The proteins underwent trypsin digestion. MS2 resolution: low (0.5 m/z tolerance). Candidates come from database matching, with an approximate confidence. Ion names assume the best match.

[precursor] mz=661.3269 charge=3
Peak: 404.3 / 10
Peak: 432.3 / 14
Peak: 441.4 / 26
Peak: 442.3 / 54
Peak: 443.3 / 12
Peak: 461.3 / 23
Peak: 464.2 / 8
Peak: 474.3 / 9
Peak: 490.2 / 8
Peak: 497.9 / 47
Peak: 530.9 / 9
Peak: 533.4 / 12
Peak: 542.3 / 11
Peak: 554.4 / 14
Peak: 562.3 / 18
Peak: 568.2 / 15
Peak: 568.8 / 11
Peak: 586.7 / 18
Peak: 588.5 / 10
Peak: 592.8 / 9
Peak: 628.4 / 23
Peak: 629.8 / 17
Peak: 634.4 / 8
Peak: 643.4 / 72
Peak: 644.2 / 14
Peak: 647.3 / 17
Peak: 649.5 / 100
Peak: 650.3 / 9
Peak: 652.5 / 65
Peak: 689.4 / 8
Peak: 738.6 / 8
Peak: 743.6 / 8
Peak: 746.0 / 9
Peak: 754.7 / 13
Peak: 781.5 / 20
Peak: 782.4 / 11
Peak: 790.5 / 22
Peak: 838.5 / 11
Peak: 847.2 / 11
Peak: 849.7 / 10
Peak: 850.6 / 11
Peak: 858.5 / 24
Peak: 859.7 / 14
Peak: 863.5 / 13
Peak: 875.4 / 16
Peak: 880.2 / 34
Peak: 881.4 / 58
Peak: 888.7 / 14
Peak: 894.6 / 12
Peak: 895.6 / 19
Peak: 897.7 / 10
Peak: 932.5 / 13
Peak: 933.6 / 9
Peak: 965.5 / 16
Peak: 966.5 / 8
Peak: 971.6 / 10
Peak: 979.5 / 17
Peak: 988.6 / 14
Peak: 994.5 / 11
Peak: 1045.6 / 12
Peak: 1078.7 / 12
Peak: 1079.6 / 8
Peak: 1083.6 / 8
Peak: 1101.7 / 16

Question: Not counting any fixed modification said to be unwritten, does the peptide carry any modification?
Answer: Yes; oxidation on M13.

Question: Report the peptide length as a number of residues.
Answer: Residue count: 19.

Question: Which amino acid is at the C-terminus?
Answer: Arginine (R).

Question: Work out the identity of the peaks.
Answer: 881.4 y9 | 497.9 y10^2 | 441.4 y9^2 | 461.3 y5 | 895.6 b18-H2O^2 | 562.3 y6 | 647.3 y12^2 | 1101.7 b10 | 875.4 b8 | 554.4 y11^2 | 988.6 b9 | 847.2 y16^2 | 994.5 y10 | 897.7 y17^2 | 404.3 y4 | 474.3 b5 | 689.4 b7 | 1083.6 b10-H2O

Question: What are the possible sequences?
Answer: STTLANTWIIGDM[+15.9949]TGGTAR (99%)

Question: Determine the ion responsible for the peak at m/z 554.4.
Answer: That peak, m/z 554.4, is y11^2: the last 11 residues (IIGDMTGGTAR), charge 2+.